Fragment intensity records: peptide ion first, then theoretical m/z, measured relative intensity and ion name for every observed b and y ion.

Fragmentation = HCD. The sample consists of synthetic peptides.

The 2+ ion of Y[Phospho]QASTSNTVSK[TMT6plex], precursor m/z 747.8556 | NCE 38
[
372.096,85 = b2+
376.276,54 = y1+
443.133,23 = b3+
463.308,100 = y2+
562.376,48 = y3+
663.424,34 = y4+
777.467,23 = y5+
864.499,40 = y6+
965.547,24 = y7+
1052.578,31 = y8+
1123.616,21 = y9+
]

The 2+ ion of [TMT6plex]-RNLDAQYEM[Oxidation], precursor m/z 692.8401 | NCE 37
[
166.053,31 = y1+
295.096,5 = y2+
364.716,87 = b4++
386.271,6 = b1+
400.235,14 = b5++
458.159,5 = y3+
464.264,100 = b6++
500.314,4 = b2+
545.796,38 = b7++
610.317,50 = b8++
613.398,4 = b3+
728.425,48 = b4+
799.462,20 = b5+
927.521,43 = b6+
1090.584,7 = b7+
1219.627,5 = b8+
]

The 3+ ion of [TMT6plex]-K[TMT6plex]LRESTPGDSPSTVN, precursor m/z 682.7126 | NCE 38
[
133.061,43 = y1+
232.129,15 = y2+
333.177,1 = y3+
428.810,2 = b3++
493.332,3 = b4++
517.262,2 = y5+
536.848,2 = b5++
587.371,7 = b6++
664.409,5 = b8++
721.922,100 = b9++
765.438,43 = b10++
813.964,2 = b11++
857.480,11 = b12++
908.004,6 = b13++
]

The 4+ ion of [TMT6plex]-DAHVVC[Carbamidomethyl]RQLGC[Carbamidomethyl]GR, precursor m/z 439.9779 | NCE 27
[
175.119,2 = y1+
232.140,1 = y2+
277.150,39 = b3++
326.684,12 = b4++
345.197,22 = b1+
356.525,2 = b7+++
376.219,2 = b5++
392.171,2 = y3+
399.212,2 = b8+++
402.206,3 = y10+++
416.234,22 = b2+
423.722,2 = y7++
447.892,6 = y11+++
449.193,8 = y4+
471.571,22 = y12+++
503.737,29 = y8++
534.285,3 = b7++
553.271,100 = y9++
562.277,2 = y5+
602.806,54 = y10++
652.362,1 = b4+
690.335,2 = y6+
]

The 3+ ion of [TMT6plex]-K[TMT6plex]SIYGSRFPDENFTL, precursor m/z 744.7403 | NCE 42
[
132.102,58 = y1+
233.150,86 = y2+
294.218,40 = b1++
337.734,92 = b2++
394.276,54 = b3++
475.807,50 = b4++
504.318,38 = b5++
547.834,48 = b6++
587.428,40 = b1+
625.885,42 = b7++
674.460,22 = b2+
699.419,8 = b8++
787.544,16 = b3+
805.459,100 = b10++
869.980,28 = b11++
927.002,50 = b12++
950.608,14 = b4+
1007.629,6 = b5+
1445.670,6 = y12+
]

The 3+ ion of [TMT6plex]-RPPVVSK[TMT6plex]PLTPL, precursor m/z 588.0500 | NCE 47
[
132.102,2 = y1+
193.639,2 = b1++
229.155,100 = y2+
242.166,1 = b2++
290.692,4 = b3++
330.202,6 = y3+
340.226,5 = b4++
386.271,45 = b1+
389.760,4 = b5++
433.276,5 = b6++
483.324,3 = b2+
580.377,1 = b3+
611.905,14 = b7++
660.432,3 = b8++
679.445,4 = b4+
716.974,3 = b9++
778.514,3 = b5+
865.546,8 = b6+
]

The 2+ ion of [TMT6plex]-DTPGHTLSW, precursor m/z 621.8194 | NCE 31
[
205.097,7 = y1+
292.129,15 = y2+
345.197,6 = b1+
369.193,61 = b5++
405.213,2 = y3+
419.716,100 = b6++
446.245,10 = b2+
476.258,16 = b7++
519.775,30 = b8++
600.319,44 = b4+
643.320,1 = y5+
737.378,21 = b5+
797.394,2 = y7+
838.426,8 = b6+
951.510,3 = b7+
]

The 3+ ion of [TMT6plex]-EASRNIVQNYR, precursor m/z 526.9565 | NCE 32
[
175.119,25 = y1+
337.195,25 = b4++
500.293,50 = b7++
564.322,50 = b8++
580.284,75 = y4+
610.828,25 = y10++
621.344,100 = b9++
679.352,75 = y5+
702.875,50 = b10++
792.436,25 = y6+
906.479,50 = y7+
]

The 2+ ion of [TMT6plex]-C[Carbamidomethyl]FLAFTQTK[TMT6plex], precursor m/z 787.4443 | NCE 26
[
376.276,47 = y1+
390.201,68 = b1+
477.323,43 = y2+
537.269,63 = b2+
605.382,32 = y3+
650.353,100 = b3+
706.430,80 = y4+
721.390,96 = b4+
853.498,74 = y5+
868.459,72 = b5+
924.535,94 = y6+
969.507,26 = b6+
1037.619,42 = y7+
1097.565,22 = b7+
1184.688,63 = y8+
1198.613,25 = b8+
]

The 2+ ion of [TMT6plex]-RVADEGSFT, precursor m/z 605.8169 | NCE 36
[
120.066,15 = y1+
267.134,15 = y2+
336.206,100 = b4++
386.271,6 = b1+
400.727,20 = b5++
429.238,18 = b6++
472.754,44 = b7++
485.340,1 = b2+
546.288,12 = b8++
556.377,2 = b3+
671.404,14 = b4+
800.446,4 = b5+
857.468,7 = b6+
944.500,14 = b7+
1091.568,2 = b8+
]

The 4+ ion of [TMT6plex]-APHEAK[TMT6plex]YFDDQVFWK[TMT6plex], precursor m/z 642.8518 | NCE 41
[
268.163,46 = b3++
281.681,1 = y2++
301.207,57 = b1+
332.684,42 = b4++
355.215,1 = y3++
364.890,52 = b6+++
368.203,23 = b5++
376.276,100 = y1+
398.260,26 = b2+
419.245,22 = b7+++
468.268,5 = b8+++
506.610,18 = b9+++
535.319,21 = b3+
544.952,29 = b10+++
546.832,29 = b6++
562.355,100 = y2+
587.638,6 = b11+++
628.364,11 = b7++
664.362,9 = b4+
701.898,4 = b8++
709.423,62 = y3+
735.399,4 = b5+
738.872,1 = y9++
759.411,15 = b9++
808.492,7 = y4+
816.925,52 = b10++
880.954,14 = b11++
917.501,1 = y10++
930.488,1 = b12++
936.550,2 = y5+
1476.736,3 = y9+
]